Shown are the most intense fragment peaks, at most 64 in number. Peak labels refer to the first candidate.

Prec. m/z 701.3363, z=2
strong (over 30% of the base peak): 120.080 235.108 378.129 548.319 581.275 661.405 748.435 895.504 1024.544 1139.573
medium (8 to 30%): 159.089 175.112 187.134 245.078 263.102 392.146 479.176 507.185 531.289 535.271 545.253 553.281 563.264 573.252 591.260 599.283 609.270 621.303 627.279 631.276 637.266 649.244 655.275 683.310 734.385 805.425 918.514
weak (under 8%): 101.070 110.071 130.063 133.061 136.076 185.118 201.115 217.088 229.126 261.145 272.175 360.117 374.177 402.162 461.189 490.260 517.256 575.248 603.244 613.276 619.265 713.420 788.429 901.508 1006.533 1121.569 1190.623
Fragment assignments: {"imm(F)": 120.080, "imm(Y)": 136.076, "a2": 235.108, "internal-DE": 245.078, "b2": 263.102, "b3-H2O": 360.117, "b3": 378.129, "internal-FDE": 392.146, "internal-DEFS": 479.176, "y4-NH3": 531.289, "y4": 548.319, "y5": 661.405, "y6": 748.435, "y7": 895.504, "y8-H2O": 1006.533, "y8": 1024.544, "y9-H2O": 1121.569, "y9": 1139.573}
Peptide matches:
* DFDEFSLPYLR 0.99
Mods: none | Elemental formula: C66H92N14O20 | Calculated mass: 1400.6612 Da | Intensity explained: 58% | Cleavages seen: 6 of 10 | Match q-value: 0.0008 | Precursor neutral mass: 1400.658 Da | Order not shown by the fragments: D1-F2, P8-R11

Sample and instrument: Enzyme: trypsin.